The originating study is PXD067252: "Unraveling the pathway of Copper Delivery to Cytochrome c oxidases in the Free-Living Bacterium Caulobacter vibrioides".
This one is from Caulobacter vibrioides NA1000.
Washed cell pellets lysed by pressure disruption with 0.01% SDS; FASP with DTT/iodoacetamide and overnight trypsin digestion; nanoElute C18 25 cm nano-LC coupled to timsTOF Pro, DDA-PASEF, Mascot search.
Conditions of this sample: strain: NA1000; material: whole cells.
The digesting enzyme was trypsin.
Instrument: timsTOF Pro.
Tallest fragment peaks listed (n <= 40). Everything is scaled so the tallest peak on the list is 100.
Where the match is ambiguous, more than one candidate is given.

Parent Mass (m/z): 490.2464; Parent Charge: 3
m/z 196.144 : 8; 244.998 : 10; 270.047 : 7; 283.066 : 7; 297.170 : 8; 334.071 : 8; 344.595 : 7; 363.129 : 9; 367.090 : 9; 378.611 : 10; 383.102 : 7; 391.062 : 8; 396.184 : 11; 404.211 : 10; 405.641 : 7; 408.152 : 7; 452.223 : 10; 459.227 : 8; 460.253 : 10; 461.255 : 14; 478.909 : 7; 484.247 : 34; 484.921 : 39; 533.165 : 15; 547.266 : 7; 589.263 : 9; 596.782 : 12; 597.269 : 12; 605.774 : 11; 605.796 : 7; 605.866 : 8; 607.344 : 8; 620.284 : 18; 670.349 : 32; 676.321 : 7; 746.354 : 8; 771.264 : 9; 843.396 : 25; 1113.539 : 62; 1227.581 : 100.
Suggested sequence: QLNGGRPGGGDEGVR
Assignment confidence: very likely, 90%
Modifications: none
Chemical formula: C58H97N23O22
Calculated monoisotopic mass: 1467.7179 Da
Precursor mass error: -0.3 ppm
Backbone bonds with an ion: 4 of 14
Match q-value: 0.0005
Organism: Caulobacter vibrioides
Neutral mass: 1467.717 Da
Order not shown by the fragments: Q1-L2, G4-R6, P7-D11, E12-R15
Fragment matches: y13+ = 1227.58 | y12+ = 1113.54 | precursor-H2O+++ = 484.25 | y9+ = 843.40 | b4-NH3+ = 396.18 | y4+ = 460.25 | b5-H2O+ = 452.22